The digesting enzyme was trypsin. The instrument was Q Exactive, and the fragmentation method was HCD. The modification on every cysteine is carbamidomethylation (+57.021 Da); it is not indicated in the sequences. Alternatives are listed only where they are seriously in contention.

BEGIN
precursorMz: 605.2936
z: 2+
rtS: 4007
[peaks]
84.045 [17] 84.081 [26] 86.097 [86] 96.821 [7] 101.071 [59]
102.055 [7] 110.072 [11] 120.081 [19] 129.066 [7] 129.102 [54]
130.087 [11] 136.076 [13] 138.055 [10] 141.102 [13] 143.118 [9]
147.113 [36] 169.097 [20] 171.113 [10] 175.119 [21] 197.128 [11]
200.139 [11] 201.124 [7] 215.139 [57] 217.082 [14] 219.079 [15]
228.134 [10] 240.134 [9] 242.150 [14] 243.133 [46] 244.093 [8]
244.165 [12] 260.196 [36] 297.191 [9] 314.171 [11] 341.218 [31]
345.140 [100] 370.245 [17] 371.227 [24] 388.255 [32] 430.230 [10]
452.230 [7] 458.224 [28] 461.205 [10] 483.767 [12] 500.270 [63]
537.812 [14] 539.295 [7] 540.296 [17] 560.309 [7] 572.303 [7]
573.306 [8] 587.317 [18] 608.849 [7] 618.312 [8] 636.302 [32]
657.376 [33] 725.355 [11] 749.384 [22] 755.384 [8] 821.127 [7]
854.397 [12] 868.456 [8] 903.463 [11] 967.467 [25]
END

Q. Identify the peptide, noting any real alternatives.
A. IEAM(+15.99)IGSM(+15.99)TPK, near certain, 99%

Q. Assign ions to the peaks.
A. 84.05 = E-H2O immonium, 84.08 = K-NH3 immonium, 86.10 = L/I immonium, 102.06 = E immonium, 129.10 = y1-H2O+, 130.09 = y1-NH3+, 147.11 = y1+, 215.14 = a2+, 243.13 = b2+, 244.17 = y2+, 314.17 = b3+, 461.21 = b4+, 572.30 = y6-CH4SO+, 636.30 = y6+, 749.38 = y7+, 903.46 = y9-CH4SO+

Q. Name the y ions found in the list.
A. y1, y2, y6 and y7.

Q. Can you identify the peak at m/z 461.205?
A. The peak at m/z 461.205 is the ion b4+, which here means the first 4 residues (IEAM), charge 1+.